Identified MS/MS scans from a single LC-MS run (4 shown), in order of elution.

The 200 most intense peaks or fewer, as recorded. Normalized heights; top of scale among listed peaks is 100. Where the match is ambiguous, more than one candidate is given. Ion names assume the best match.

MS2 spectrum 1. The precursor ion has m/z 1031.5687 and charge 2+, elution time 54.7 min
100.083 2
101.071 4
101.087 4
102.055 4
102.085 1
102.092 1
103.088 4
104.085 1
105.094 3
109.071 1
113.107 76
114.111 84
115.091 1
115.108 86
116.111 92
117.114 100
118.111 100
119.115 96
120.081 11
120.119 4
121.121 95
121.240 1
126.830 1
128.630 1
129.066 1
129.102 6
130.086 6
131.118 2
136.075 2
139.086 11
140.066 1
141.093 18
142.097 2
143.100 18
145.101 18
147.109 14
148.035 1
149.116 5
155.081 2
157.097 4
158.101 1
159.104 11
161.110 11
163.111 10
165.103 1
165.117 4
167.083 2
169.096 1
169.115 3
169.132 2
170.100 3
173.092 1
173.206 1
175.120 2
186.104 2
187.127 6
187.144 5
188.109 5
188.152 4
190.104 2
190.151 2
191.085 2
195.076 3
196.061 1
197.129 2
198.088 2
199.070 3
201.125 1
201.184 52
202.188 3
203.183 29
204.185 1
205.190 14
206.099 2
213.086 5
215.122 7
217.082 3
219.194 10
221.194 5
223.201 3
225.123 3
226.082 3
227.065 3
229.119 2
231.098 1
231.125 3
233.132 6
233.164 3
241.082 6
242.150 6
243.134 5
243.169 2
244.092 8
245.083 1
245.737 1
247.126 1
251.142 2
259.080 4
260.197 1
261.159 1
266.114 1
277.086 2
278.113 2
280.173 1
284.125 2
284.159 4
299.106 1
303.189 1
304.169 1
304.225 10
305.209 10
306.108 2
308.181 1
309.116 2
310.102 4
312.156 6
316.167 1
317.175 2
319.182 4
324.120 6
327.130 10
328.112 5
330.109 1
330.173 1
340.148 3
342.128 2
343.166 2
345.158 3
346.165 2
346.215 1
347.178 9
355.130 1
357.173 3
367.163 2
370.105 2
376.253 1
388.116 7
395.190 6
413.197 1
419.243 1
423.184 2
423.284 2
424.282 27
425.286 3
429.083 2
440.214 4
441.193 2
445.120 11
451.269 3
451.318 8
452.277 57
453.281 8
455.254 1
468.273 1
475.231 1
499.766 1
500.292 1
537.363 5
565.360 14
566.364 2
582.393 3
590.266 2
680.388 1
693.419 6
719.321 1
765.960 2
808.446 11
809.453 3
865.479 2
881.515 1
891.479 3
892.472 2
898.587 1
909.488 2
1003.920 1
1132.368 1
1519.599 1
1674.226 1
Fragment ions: 451.32 y1 | 452.28 b1 | 565.36 b2 | 693.42 b3 | 808.45 b4 | 909.49 b5 | 891.48 b5-18 | 892.47 b5-17 | 424.28 a1 | 537.36 a2 | 357.17 LQD internal | 101.07 imm(Q) | 102.06 imm(E) | 305.21 tag ion | 113.11 reporter ion | 114.11 reporter ion | 115.11 reporter ion | 116.11 reporter ion | 117.11 reporter ion | 118.11 reporter ion | 119.12 reporter ion | 120.12 reporter ion | 121.12 reporter ion | 425.29 a1 M+1 | 453.28 b1 M+1 | 566.36 b2 M+1 | 809.45 b4 M+1
Top candidate: (itraq8)-FLQDTIEEM(ox)ALK(itraq8)
Match probability: 0.99
Modifications: an iTRAQ 8-plex tag on the N-terminus, oxidation on M9 and an iTRAQ 8-plex tag on K12; Matched intensity: 60%; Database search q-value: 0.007

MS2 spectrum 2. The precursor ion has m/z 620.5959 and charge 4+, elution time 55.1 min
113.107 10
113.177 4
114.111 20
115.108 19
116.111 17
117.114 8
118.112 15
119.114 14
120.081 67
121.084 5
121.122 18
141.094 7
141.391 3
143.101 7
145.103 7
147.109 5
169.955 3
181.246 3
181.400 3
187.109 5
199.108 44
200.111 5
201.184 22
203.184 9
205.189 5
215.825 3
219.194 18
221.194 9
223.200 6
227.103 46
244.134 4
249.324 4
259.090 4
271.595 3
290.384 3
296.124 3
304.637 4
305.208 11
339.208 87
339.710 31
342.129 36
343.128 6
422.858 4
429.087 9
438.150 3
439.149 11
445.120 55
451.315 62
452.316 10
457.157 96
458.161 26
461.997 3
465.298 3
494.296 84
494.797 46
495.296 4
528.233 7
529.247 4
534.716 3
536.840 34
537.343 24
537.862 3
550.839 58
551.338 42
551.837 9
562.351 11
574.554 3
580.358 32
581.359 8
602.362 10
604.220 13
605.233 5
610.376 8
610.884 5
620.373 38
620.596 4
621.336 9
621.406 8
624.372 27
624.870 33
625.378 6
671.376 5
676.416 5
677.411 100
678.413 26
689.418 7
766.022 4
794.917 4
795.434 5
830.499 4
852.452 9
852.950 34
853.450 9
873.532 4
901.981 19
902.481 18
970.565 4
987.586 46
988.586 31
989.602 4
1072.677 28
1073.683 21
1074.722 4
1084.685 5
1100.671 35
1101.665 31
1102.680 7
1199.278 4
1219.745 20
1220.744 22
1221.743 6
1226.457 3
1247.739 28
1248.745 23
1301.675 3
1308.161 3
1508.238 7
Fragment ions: 451.32 y1 | 580.36 y2 | 677.41 y3 | 339.21 y3^2+ | 689.42 b3 | 873.53 b5 | 987.59 b7 | 494.30 b7^2+ | 1100.67 b8 | 550.84 b8^2+ | 1247.74 b9 | 624.37 b9^2+ | 852.45 b13^2+ | 901.98 b14^2+ | 562.35 y2-18 | 970.57 b7-17 | 1072.68 a8 | 1219.75 a9 | 620.60 precursor^4+ | 199.11 PE-28 internal | 227.10 PE internal | 342.13 PED internal | 457.16 PEDD internal | 305.21 tag ion | 113.11 reporter ion | 114.11 reporter ion | 115.11 reporter ion | 116.11 reporter ion | 117.11 reporter ion | 118.11 reporter ion | 119.11 reporter ion | 121.12 reporter ion | 200.11 PE-28 internal M+1 | 339.71 y3^2+ M+1 | 343.13 PED internal M+1 | 452.32 y1 M+1 | 458.16 PEDD internal M+1 | 494.80 b7^2+ M+1 | 495.30 b7^2+ M+2 | 551.34 b8^2+ M+1 | 551.84 b8^2+ M+2 | 581.36 y2 M+1 | 624.87 b9^2+ M+1 | 625.38 b9^2+ M+2 | 678.41 y3 M+1 | 902.48 b14^2+ M+1 | 988.59 b7 M+1 | 989.60 b7 M+2 | 1073.68 a8 M+1 | 1101.67 b8 M+1 | 1102.68 b8 M+2 | 1220.74 a9 M+1 | 1221.74 a9 M+2 | 1248.75 b9 M+1
Top candidate: (itraq8)-LRDLAGGIFPEDDVPEK(itraq8)
Match probability: 0.99
Modifications: an iTRAQ 8-plex tag on the N-terminus and an iTRAQ 8-plex tag on K17; Matched intensity: 71%; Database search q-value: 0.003

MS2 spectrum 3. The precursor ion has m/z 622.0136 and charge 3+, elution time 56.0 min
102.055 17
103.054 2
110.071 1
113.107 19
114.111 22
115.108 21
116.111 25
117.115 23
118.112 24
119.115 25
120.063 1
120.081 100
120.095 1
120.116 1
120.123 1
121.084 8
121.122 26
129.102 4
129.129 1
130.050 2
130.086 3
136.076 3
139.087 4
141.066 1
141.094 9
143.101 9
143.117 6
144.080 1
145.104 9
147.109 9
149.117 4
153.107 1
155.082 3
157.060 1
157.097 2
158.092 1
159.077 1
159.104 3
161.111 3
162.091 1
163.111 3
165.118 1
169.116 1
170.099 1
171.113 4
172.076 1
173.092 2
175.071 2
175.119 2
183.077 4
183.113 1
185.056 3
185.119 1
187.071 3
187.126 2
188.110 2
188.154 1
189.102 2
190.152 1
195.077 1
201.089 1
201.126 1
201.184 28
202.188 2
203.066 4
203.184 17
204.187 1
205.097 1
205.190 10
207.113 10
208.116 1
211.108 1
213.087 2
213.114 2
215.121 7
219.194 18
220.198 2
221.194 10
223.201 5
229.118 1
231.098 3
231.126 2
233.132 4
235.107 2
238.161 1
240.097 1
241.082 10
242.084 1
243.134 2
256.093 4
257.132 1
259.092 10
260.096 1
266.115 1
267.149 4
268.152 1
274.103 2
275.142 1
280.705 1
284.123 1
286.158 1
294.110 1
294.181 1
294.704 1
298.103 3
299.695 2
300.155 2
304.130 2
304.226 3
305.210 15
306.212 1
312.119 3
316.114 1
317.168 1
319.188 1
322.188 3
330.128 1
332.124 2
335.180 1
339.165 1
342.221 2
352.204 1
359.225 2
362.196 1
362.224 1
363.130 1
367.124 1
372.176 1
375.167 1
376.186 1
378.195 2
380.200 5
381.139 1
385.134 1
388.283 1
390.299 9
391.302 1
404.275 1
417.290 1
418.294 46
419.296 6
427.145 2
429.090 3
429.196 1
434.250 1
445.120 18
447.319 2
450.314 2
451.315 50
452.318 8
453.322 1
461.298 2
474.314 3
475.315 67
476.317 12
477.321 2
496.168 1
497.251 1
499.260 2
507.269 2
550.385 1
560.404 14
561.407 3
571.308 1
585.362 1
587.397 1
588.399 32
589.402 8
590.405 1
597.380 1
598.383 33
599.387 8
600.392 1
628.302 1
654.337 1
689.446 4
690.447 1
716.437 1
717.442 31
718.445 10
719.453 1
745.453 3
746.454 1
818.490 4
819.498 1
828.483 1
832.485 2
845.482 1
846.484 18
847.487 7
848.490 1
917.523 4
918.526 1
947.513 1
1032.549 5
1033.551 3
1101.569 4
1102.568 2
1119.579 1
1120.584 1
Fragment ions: 451.32 y1 | 598.38 y2 | 299.70 y2^2+ | 745.45 y3 | 832.49 y4 | 947.51 y5 | 418.29 b1 | 475.32 b2 | 588.40 b3 | 717.44 b4 | 846.48 b5 | 917.52 b6 | 1032.55 b7 | 1119.58 b8 | 828.48 b5-18 | 1101.57 b8-18 | 390.30 a1 | 447.32 a2 | 560.40 a3 | 689.45 a4 | 818.49 a5 | 143.12 GI-28 internal | 159.08 AD-28 internal | 171.11 GI internal | 173.09 EA-28 internal | 175.07 DS-28 internal | 183.08 EA-18 internal | 185.06 DS-18 internal | 187.07 AD internal | 201.09 EA internal | 203.07 DS internal | 207.11 SF-28 internal | 231.10 EE-28 internal | 235.11 SF internal | 241.08 EE-18 internal | 243.13 IE internal | 256.09 ADS-18 internal | 259.09 EE internal | 274.10 ADS internal | 298.10 EAD-18 internal | 300.16 GIE internal | 312.12 EEA-18 internal | 316.11 EAD internal | 330.13 EEA internal | 372.18 IEE internal | 429.20 GIEE internal | 102.06 imm(E) | 305.21 tag ion | 113.11 reporter ion | 114.11 reporter ion | 115.11 reporter ion | 116.11 reporter ion | 117.12 reporter ion | 118.11 reporter ion | 119.12 reporter ion | 120.12 reporter ion | 120.12 reporter ion | 121.12 reporter ion | 208.12 SF-28 internal M+1 | 242.08 EE-18 internal M+1 | 260.10 EE internal M+1 | 306.21 tag ion M+1 | 391.30 a1 M+1 | 419.30 b1 M+1 | 452.32 y1 M+1 | 453.32 y1 M+2 | 476.32 b2 M+1 | 477.32 b2 M+2 | 561.41 a3 M+1 | 589.40 b3 M+1 | 590.41 b3 M+2 | 599.39 y2 M+1 | 600.39 y2 M+2 | 690.45 a4 M+1 | 718.45 b4 M+1 | 719.45 b4 M+2 | 746.45 y3 M+1 | 819.50 a5 M+1 | 847.49 b5 M+1 | 848.49 b5 M+2 | 918.53 b6 M+1 | 1033.55 b7 M+1 | 1102.57 b8-18 M+1 | 1120.58 b8 M+1
Top candidate: (itraq8)-IGIEEADSFFK(itraq8)
Match probability: 0.99
Modifications: an iTRAQ 8-plex tag on the N-terminus and an iTRAQ 8-plex tag on K11; Matched intensity: 64%; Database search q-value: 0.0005

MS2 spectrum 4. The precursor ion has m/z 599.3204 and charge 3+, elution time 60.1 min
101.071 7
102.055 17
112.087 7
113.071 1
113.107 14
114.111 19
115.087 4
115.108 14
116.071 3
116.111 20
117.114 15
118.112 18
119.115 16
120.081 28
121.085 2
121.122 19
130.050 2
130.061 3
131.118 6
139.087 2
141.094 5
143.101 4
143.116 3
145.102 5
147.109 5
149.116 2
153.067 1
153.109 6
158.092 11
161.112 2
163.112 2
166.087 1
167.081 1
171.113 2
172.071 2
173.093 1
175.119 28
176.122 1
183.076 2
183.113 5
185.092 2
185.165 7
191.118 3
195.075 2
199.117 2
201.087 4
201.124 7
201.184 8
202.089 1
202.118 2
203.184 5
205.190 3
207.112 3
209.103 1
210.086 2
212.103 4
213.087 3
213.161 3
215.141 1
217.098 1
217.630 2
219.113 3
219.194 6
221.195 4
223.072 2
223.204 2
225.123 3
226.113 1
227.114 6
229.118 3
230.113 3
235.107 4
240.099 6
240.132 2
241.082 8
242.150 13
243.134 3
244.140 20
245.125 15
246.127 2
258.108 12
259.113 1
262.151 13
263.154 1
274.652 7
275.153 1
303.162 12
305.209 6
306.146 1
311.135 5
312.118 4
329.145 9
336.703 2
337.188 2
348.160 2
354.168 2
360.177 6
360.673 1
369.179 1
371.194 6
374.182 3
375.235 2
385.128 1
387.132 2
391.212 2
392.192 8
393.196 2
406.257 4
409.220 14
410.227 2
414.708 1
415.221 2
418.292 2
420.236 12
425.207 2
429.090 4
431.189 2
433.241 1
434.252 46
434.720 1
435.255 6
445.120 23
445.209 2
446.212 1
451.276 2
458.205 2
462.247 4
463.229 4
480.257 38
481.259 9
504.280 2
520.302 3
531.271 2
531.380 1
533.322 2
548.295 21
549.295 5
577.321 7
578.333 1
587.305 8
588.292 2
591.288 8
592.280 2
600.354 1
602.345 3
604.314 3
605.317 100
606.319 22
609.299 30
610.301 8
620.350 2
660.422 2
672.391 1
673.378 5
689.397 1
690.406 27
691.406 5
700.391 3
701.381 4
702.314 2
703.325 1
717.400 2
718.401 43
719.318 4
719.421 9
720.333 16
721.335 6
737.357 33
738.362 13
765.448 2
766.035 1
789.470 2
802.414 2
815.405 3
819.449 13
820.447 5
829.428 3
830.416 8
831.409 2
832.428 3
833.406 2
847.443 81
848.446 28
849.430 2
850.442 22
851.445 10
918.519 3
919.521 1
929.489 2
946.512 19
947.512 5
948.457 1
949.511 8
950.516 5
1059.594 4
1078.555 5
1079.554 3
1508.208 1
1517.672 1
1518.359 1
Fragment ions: 175.12 y1 | 262.15 y2 | 409.22 y3 | 480.26 y4 | 609.30 y5 | 737.36 y6 | 369.18 y6^2+ | 850.44 y7 | 949.51 y8 | 1078.56 y9 | 434.25 b1 | 548.30 b2 | 605.32 b3 | 718.40 b4 | 847.44 b5 | 946.51 b6 | 1059.59 b7 | 158.09 y1-17 | 244.14 y2-18 | 245.13 y2-17 | 391.21 y3-18 | 392.19 y3-17 | 462.25 y4-18 | 463.23 y4-17 | 591.29 y5-18 | 592.28 y5-17 | 720.33 y6-17 | 360.18 y6-18^2+ | 360.67 y6-17^2+ | 832.43 y7-18 | 833.41 y7-17 | 531.27 b2-17 | 587.31 b3-18 | 588.29 b3-17 | 700.39 b4-18 | 701.38 b4-17 | 829.43 b5-18 | 830.42 b5-17 | 929.49 b6-17 | 406.26 a1 | 520.30 a2 | 577.32 a3 | 690.41 a4 | 819.45 a5 | 918.52 a6 | 143.12 GL-28 internal | 171.11 GL internal | 172.07 NG internal | 173.09 EA-28 internal | 183.08 EA-18 internal | 185.17 VL-28 internal | 191.12 AF-28 internal | 201.09 EA internal | 201.12 EV-28 internal | 207.11 FS-28 internal | 213.16 VL internal | 215.14 LE-28 internal | 217.10 FS-18 internal | 219.11 AF internal | 225.12 LE-18 internal | 229.12 EV internal | 230.11 QE-28 internal | 235.11 FS internal | 240.10 QE-18 internal | 242.15 LQ internal | 243.13 LE internal | 258.11 QE internal | 306.15 AFS internal | 311.14 QEA-18 internal | 329.15 QEA internal | 348.16 EAF internal | 371.19 LQE internal | 101.07 imm(Q) | 102.06 imm(E) | 112.09 imm(R-17) | 305.21 tag ion | 113.11 reporter ion | 114.11 reporter ion | 115.11 reporter ion | 116.11 reporter ion | 117.11 reporter ion | 118.11 reporter ion | 119.12 reporter ion | 121.12 reporter ion | 176.12 y1 M+1 | 202.09 EA internal M+1 | 246.13 y2-17 M+1 | 259.11 QE internal M+1 | 263.15 y2 M+1 | 393.20 y3-17 M+1 | 410.23 y3 M+1 | 435.26 b1 M+1 | 481.26 y4 M+1 | 549.30 b2 M+1 | 578.33 a3 M+1 | 606.32 b3 M+1 | 610.30 y5 M+1 | 691.41 a4 M+1 | 721.34 y6-17 M+1 | 738.36 y6 M+1 | 820.45 a5 M+1 | 831.41 b5-17 M+1 | 848.45 b5 M+1 | 851.45 y7 M+1 | 919.52 a6 M+1 | 947.51 b6 M+1 | 950.52 y8 M+1 | 1079.55 y9 M+1
Top candidate: (itraq8)-ENGLEVLQEAFSR
Match probability: 0.99
Modifications: an iTRAQ 8-plex tag on the N-terminus; Matched intensity: 78%; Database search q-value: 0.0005

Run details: The sample was taken from Rattus rattus. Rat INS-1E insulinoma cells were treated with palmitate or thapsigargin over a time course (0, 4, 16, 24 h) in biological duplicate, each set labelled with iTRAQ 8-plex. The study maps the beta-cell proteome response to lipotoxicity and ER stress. Conditions of this sample: material: INS-1E insulinoma cells; strain: INS-1E. Proteins were proteolysed with trypsin. Mass spectrometer: LTQ Orbitrap Velos. Fragmentation method: HCD.